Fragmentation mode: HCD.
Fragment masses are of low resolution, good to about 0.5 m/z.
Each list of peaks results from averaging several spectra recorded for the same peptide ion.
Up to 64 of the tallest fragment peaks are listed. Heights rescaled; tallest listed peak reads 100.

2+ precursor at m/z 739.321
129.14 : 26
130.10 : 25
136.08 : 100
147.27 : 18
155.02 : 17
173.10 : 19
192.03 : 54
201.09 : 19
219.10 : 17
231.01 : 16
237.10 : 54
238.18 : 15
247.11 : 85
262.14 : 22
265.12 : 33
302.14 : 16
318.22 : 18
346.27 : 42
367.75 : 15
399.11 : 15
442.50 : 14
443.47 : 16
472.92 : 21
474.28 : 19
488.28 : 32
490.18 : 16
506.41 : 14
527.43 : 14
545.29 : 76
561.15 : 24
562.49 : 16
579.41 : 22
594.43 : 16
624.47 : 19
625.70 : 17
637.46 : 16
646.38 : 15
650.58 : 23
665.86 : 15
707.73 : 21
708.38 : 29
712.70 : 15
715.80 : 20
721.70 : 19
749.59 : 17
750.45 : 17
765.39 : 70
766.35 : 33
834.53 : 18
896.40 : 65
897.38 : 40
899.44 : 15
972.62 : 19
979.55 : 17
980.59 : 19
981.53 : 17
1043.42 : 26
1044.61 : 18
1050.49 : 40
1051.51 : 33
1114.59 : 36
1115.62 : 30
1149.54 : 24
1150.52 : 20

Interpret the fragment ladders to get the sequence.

Charge 2+ and m/z 739.321 put the neutral mass of the precursor at 1476.627 Da.

Start at 19.018 (water plus a proton) and follow the y series from the C-terminus:
y1 147.27: +128.25 = K/Q
y2 262.14: +114.87 = D
y4 488.28: +226.14 = perhaps E + P, or L/I + L/I (order unknown)
y5 545.29: +57.01 = G
y6 708.38: +163.09 = Y
y7 765.39: +57.01 = G
y8 896.40: +131.01 = M
y9 1043.42: +147.02 = tentatively F, or M(+15.99)
y10 1114.59: +71.17 = A
Subtracting the last y ion from MH+: 363.04 = an unassigned stretch

So far the sequence reads <gap 363.04>A<gap 147.02>MGYG<gap 226.14>D(K/Q), with masses in place of the unread parts.

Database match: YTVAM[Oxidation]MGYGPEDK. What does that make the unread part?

Gap 363.04 -> YTV (363.179)
Gap 147.02 -> M[Oxidation] (147.035)
Gap 226.14 -> PE (226.095)
The whole peptide comes to 1476.627 Da, against 1476.627 measured.

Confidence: very likely
Assignments:
y1: 147.27
y2: 262.14
y4: 488.28
y5: 545.29
y6: 708.38
y7: 765.39
y8: 896.40
y9: 1043.42
y10: 1114.59
b2: 265.12
y1-H2O: 129.14
b2-H2O: 247.11
b3-H2O: 346.27
a2: 237.10
y7 isotope: 766.35
y8 isotope: 897.38
y9 isotope: 1044.61
y10 isotope: 1115.62